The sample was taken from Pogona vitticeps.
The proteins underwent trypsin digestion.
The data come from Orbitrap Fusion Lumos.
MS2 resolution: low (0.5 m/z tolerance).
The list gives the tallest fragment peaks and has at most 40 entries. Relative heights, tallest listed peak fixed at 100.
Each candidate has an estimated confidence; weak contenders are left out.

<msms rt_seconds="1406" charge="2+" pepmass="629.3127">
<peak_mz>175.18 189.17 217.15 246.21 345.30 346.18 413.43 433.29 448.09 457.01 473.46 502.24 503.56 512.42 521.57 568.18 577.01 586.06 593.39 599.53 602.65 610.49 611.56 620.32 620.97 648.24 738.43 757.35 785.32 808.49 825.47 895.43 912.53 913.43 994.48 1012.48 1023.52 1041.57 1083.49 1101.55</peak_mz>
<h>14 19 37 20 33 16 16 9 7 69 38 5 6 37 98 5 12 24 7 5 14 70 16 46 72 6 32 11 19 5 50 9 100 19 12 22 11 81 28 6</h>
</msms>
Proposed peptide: SEESSQHKVAR
Confidence in the match: confident, 99%
Theoretical neutral mass: 1256.6109 Da
Precursor error: -0.1 ppm
Explained intensity: 86%
From protein: Spectrin beta chain (SPTB, A0ABM5F7S3)
Protein positions: 2086-2096
Organism: Pogona vitticeps
Measured neutral mass: 1256.611 Da
Order not fixed by the main ion series: none
Interpreted peaks:
* 912.53 = y8
* 521.57 = y9 2+
* 1041.57 = y9
* 610.49 = y5
* 457.01 = y8 2+
* 825.47 = y7
* 620.32 = prec-H2O 2+
* 473.46 = y4
* 217.15 = b2
* 345.30 = y3
* 738.43 = y6
* 1083.49 = b10
* 586.06 = y10 2+
* 1012.48 = b9
* 246.21 = y2
* 785.32 = b7
* 189.17 = a2
* 913.43 = b8
* 611.56 = y5 isotope
* 413.43 = y7 2+
* 346.18 = b3
* 175.18 = y1
* 994.48 = b9-H2O
* 577.01 = y10-H2O 2+
* 757.35 = a7
* 1023.52 = y9-H2O
* 895.43 = b8-H2O
* 433.29 = b4
* 593.39 = y5-NH3
* 648.24 = b6
* 808.49 = y7-NH3
* 502.24 = b5-H2O